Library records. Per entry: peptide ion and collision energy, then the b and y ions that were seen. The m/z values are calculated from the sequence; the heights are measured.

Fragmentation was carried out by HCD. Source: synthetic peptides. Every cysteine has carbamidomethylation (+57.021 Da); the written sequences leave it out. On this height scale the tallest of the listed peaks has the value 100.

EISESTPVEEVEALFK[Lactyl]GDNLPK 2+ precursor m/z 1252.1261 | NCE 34
```text
(147.113,31) (y1+)
(243.134,19) (b2+)
(244.166,100) (y2+)
(330.166,15) (b3+)
(357.250,18) (y3+)
(471.293,31) (y4+)
(586.320,23) (y5+)
(643.341,89) (y6+)
(843.457,69) (y7+)
(990.525,82) (y8+)
(1103.609,38) (y9+)
(1174.647,33) (y10+)
(1303.689,43) (y11+)
(1531.800,21) (y13+)
(1856.964,36) (y16+)
```

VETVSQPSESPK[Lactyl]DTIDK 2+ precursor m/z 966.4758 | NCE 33
```text
(147.113,4) (y1+)
(229.118,23) (b2+)
(262.140,15) (y2+)
(330.166,23) (b3+)
(375.224,3) (y3+)
(476.271,6) (y4+)
(516.266,2) (b5+)
(591.298,5) (y5+)
(644.817,8) (y11++)
(791.415,3) (y6+)
(888.467,29) (y7+)
(975.499,15) (y8+)
(1104.542,3) (y9+)
(1191.574,6) (y10+)
(1288.627,100) (y11+)
(1503.717,15) (y13+)
```

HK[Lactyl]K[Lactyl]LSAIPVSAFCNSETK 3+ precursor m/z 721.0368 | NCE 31
```text
(147.113,30) (y1+)
(248.160,21) (y2+)
(269.653,10) (b3++)
(326.195,27) (b4++)
(338.182,34) (b2+)
(369.711,7) (b5++)
(405.229,18) (b6++)
(461.771,4) (b7++)
(464.235,11) (y4+)
(510.298,25) (b8++)
(538.298,21) (b3+)
(578.278,27) (y5+)
(651.382,32) (b4+)
(676.829,6) (y12++)
(738.414,12) (b5+)
(809.452,100) (b6+)
(922.536,74) (b7+)
(956.414,1) (y8+)
(1007.999,11) (b17++)
(1012.522,1) (y17++)
(1118.657,2) (b9+)
(1423.794,4) (b12+)
(1784.900,3) (b15+)
```

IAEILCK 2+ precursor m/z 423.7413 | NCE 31
```text
(147.113,14) (y1+)
(185.128,61) (b2+)
(267.159,1) (y4++)
(307.143,61) (y2+)
(314.171,25) (b3+)
(331.681,1) (y5++)
(367.199,1) (y6++)
(420.228,32) (y3+)
(427.255,7) (b4+)
(533.312,28) (y4+)
(540.339,1) (b5+)
(662.354,80) (y5+)
(700.370,1) (b6+)
(733.391,100) (y6+)
```